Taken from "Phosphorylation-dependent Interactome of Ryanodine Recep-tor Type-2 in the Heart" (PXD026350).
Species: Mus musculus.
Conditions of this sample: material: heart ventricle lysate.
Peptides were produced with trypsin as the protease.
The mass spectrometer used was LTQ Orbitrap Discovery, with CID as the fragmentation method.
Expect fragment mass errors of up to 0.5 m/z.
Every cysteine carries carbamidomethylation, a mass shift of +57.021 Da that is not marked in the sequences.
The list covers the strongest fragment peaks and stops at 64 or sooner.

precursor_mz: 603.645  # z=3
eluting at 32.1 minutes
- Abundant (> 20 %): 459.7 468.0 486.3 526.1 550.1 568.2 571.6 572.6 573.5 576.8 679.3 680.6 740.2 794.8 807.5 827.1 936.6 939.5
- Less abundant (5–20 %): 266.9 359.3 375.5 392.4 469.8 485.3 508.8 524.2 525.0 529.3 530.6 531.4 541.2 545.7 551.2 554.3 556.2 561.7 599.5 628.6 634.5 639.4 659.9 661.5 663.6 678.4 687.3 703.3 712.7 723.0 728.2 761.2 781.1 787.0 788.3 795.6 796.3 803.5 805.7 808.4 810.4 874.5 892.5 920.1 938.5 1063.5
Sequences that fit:
1. RTEVLM(ox)GAQKENFNR | very high
Modified residues: oxidation on M6; Chemical formula: C75H125N25O25S; Share of listed intensity explained: 29%; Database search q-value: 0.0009; Protein's organism: Mus musculus; Residues whose order the peaks leave open: T2-V4, N14-R15
Annotation:
359.3: a3
486.3: b4
550.1: y4
551.2: y4 M+1
599.5: b5
679.3: y5
687.3: b12++
761.2: b13++
803.5: b7
807.5: y6
808.4: y6 M+1
827.1: y14++
874.5: b8
1063.5: y9